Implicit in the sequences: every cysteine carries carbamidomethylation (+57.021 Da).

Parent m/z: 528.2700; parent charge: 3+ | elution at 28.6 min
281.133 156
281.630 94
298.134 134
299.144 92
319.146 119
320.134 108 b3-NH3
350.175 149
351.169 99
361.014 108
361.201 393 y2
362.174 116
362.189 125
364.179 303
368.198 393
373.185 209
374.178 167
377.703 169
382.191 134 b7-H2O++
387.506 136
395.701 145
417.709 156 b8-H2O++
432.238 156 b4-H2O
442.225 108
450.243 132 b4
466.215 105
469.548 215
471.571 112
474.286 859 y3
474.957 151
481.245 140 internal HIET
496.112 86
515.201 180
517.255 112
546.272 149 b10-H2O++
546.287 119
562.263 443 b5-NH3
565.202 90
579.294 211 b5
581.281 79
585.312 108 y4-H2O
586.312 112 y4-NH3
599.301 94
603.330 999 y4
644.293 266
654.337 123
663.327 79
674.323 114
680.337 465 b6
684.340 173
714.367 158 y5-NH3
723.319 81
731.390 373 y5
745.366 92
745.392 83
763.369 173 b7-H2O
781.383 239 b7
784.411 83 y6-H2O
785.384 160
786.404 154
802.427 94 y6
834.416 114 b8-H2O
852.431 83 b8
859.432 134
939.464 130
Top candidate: QAHIETTAQEIWR (prob. 0.99)
Mods: none; Explained intensity: 51%; Bonds covered: 8 of 12; Stretches of unproven order: Q1-I4, W12-R13

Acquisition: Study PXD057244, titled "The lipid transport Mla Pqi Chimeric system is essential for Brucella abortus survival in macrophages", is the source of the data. Source organism: Brucella abortus. The study characterises Mpc, a lipid transport complex with homology to the Mla and Pqi systems, in Brucella abortus, looking at its roles in envelope stress tolerance, macrophage survival and outer membrane vesicle lipid composition. This proteomics dataset is a Strep-tag pull-down of MpcA from a strain carrying chromosomal MpcA-StrepTag, used to identify its interaction partners. Sample details: material: cell lysate; extract: Strep-tag affinity pull-down of MpcA (MagStrep XT beads). The digestion used trypsin. Mass spectrometer used: timsTOF Pro.